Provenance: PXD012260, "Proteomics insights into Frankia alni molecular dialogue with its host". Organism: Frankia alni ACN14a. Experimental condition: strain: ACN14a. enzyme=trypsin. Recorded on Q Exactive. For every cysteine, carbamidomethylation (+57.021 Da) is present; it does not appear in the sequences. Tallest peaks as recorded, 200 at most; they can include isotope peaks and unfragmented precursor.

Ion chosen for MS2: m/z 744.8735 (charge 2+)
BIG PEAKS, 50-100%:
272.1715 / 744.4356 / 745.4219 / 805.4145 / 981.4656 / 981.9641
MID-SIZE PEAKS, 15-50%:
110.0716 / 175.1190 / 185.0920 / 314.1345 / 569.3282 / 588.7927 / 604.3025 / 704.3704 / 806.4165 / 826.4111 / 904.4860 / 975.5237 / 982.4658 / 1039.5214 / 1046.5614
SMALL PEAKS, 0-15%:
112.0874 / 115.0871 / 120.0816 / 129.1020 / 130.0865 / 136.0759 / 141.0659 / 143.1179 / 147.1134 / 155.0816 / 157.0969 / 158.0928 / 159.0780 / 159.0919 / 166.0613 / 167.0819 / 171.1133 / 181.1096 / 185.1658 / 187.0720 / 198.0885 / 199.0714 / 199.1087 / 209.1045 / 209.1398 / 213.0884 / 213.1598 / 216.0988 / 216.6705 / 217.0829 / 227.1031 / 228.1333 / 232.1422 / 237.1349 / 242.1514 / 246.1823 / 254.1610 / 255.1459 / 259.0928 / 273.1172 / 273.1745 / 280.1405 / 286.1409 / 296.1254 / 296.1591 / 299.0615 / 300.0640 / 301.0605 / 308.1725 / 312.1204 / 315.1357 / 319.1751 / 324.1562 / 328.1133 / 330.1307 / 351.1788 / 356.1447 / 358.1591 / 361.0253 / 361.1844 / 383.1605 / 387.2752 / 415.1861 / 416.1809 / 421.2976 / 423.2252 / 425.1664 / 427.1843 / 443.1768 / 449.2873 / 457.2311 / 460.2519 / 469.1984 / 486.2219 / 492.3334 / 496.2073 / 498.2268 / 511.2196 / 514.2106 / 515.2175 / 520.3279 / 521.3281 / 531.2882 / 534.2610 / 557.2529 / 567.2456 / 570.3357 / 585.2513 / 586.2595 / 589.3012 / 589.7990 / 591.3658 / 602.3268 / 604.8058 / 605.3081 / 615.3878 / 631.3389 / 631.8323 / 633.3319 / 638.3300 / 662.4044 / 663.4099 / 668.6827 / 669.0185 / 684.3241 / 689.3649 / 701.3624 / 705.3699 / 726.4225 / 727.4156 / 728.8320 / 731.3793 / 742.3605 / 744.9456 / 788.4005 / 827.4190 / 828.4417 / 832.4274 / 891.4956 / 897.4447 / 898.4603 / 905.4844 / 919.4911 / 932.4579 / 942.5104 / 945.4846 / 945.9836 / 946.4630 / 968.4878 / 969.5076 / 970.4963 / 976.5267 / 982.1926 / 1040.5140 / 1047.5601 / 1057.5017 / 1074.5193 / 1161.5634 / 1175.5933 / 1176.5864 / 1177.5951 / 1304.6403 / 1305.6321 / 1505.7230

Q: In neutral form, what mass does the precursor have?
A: Neutral mass: 1487.732 Da; formula: (m/z − 1.00728) × 2.

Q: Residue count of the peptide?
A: It has 15 residues.

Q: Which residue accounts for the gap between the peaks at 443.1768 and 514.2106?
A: Delta = 71.0338; match: alanine (A) (residue mass 71.0371).

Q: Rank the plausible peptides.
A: SPEEAAVTAVNTSGR (strong)

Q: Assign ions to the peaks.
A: 175.1190 [y1], 232.1422 [y2], 319.1751 [y3], 534.2610 [y5], 633.3319 [y6], 704.3704 [y7], 805.4145 [y8], 904.4860 [y9], 975.5237 [y10], 1046.5614 [y11], 1175.5933 [y12], 1304.6403 [y13], 185.0920 [b2], 314.1345 [b3], 443.1768 [b4], 514.2106 [b5], 585.2513 [b6], 684.3241 [b7], 158.0928 [y1-NH3], 788.4005 [y8-NH3], 167.0819 [b2-H2O], 296.1254 [b3-H2O], 425.1664 [b4-H2O], 496.2073 [b5-H2O], 567.2456 [b6-H2O], 157.0969 [a2], 286.1409 [a3], 486.2219 [a5], 557.2529 [a6], 242.1514 [int AAV], 312.1204 [int EEA-H2O], 330.1307 [int EEA], 356.1447 [int PEE], 427.1843 [int PEEA], 112.0874 [R-NH3 immonium], 315.1357 [b3 isotope], 515.2175 [b5 isotope], 586.2595 [b6 isotope], 705.3699 [y7 isotope], 806.4165 [y8 isotope], 905.4844 [y9 isotope], 976.5267 [y10 isotope], 1047.5601 [y11 isotope], 1176.5864 [y12 isotope], 1177.5951 [y12 2nd isotope]

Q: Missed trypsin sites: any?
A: Count: 0.

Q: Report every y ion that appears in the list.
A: y1, y2, y3, y5, y6, y7, y8, y9, y10, y11, y12 and y13.

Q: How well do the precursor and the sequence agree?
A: The m/z calculates to 744.8681, so the error is +7.3 ppm.

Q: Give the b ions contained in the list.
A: b2, b3, b4, b5, b6 and b7.